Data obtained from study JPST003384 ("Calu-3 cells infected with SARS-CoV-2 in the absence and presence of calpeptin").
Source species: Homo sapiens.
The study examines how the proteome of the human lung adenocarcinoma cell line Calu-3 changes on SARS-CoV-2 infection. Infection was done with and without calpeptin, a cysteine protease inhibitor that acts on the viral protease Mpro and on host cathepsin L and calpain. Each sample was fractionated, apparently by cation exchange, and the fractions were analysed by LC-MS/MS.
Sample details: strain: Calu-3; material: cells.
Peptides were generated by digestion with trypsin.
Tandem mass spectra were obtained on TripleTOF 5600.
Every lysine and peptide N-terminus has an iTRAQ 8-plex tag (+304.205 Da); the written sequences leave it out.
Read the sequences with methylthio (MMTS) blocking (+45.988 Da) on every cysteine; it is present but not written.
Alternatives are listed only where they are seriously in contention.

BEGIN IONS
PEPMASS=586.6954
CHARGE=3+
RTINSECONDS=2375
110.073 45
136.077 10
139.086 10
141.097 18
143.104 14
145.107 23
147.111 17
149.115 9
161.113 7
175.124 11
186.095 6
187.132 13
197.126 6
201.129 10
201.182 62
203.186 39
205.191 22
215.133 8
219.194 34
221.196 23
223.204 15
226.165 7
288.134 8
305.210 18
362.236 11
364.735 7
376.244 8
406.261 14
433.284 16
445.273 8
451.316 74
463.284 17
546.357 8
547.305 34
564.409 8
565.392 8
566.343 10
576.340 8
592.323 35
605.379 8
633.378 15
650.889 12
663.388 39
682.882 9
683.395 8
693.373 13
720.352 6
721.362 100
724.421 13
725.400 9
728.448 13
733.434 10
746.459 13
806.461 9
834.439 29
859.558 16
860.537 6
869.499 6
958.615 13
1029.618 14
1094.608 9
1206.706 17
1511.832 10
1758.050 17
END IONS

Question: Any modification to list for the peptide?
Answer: None.

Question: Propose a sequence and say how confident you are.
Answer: QLSILVHPDK (confidence 0.99)

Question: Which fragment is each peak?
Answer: Imm-H (110.073), y1²⁺ (226.165), whole tag (305.210), y1 (451.316), b2 (546.357), y2 (566.343), b3 (633.378), y3 (663.388), b4-H2O (728.448), b4 (746.459), b5 (859.558), b6 (958.615)

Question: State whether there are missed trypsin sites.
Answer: Count: 0.

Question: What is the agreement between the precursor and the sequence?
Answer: The m/z calculates to 586.6960, so the error is -1.0 ppm.